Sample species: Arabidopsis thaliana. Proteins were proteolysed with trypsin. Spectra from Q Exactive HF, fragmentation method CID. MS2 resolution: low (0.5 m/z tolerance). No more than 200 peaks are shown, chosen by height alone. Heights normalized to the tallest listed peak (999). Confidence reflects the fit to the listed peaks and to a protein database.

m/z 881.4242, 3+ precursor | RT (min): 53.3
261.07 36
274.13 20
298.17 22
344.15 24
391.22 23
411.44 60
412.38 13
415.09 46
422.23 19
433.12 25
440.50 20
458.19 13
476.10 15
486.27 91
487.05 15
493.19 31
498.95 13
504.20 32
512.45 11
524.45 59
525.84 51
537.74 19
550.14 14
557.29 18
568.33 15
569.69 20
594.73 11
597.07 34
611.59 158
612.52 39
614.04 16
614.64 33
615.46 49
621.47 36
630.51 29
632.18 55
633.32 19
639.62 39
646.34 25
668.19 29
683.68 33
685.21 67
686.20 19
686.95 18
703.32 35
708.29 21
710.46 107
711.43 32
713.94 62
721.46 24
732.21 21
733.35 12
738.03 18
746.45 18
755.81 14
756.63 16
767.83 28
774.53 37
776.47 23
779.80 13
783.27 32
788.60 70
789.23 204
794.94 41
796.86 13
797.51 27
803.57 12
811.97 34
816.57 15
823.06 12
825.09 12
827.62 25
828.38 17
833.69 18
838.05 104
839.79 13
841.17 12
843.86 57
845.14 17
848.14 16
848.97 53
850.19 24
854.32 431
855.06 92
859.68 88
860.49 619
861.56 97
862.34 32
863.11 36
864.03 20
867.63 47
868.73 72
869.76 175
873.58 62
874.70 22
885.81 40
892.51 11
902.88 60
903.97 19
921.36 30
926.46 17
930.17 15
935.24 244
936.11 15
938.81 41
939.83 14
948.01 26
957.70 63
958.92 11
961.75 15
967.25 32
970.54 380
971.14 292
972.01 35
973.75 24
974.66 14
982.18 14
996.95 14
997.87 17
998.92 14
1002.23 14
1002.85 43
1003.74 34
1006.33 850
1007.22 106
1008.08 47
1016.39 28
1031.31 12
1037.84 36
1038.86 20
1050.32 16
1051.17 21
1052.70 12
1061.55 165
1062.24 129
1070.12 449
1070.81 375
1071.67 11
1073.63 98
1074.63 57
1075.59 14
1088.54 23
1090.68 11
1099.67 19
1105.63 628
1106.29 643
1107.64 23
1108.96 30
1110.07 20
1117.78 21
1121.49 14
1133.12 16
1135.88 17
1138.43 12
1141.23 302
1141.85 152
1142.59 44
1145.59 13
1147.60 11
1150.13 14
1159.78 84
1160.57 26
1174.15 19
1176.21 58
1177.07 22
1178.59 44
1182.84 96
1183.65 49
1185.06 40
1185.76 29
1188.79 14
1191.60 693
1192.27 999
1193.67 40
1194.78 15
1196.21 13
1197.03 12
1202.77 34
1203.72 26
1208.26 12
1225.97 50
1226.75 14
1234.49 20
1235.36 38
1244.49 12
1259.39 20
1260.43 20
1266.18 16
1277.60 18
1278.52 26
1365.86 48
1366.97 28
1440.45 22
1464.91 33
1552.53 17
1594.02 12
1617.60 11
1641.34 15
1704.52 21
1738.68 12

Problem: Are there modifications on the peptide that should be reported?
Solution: Yes. Reportable: oxidation on M2 and oxidation on M9.

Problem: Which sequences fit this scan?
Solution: {"LM[Oxidation]TAAQAAM[Oxidation]EQVYEAEYVSLHVR": "99%"}

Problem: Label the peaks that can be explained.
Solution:
411.44  y3
524.45  y4
611.59  y5
710.46  y6
873.58  y7
1073.63  y9
1202.77  y10
1365.86  y11
1464.91  y12
935.24  y15 2+
970.54  y16 2+
1006.33  y17 2+
1070.12  y18 2+
1105.63  y19 2+
1141.23  y20 2+
1191.60  y21 2+
261.07  b2
433.12  b4
504.20  b5
703.32  b7
774.53  b8
921.36  b9
1178.59  b11
1182.84  y21-H2O 2+
486.27  b5-H2O
412.38  y3 iso1
612.52  y5 iso1
711.43  y6 iso1
874.70  y7 iso1
1074.63  y9 iso1
1203.72  y10 iso1
1366.97  y11 iso1